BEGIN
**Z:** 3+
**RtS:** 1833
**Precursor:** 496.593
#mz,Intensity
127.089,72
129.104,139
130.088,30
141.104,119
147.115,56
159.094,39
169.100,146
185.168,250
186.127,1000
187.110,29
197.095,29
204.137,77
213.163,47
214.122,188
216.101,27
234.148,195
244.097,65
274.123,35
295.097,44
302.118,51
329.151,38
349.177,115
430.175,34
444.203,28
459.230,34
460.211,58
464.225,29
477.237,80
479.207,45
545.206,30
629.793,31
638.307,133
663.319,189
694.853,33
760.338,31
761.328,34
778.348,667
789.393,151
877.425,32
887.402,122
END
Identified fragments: y1 +K (147.115), y2 +G (204.137), y4 +ME (464.225), y7 +PVE (789.393), y11^2 (638.307), y12^2 +I (694.853), b2 +VI (213.163), y1-18 (129.104), y1-17 (130.088), y2-18 (186.127), y2-17 (187.110), y11-17^2 (629.793), a2 (185.168)
Ranked matches:
1. VINEDKPVEMEGK, 0.99
Molecular formula: C63H106N16O23S | Bonds covered: 6 of 12 | Observed mass: 1486.757 Da | Termini: one end was not made by the enzyme | Residues whose order the peaks leave open: N3-K6, P7-E9, M10-E11

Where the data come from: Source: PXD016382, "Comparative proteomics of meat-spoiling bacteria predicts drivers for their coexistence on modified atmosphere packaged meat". Sample details: material: bacterial cells; medium: meat simulation medium; time: exponential growth phase. For digestion, trypsin was used. How were the spectra acquired? On Q Exactive HF-X, using HCD.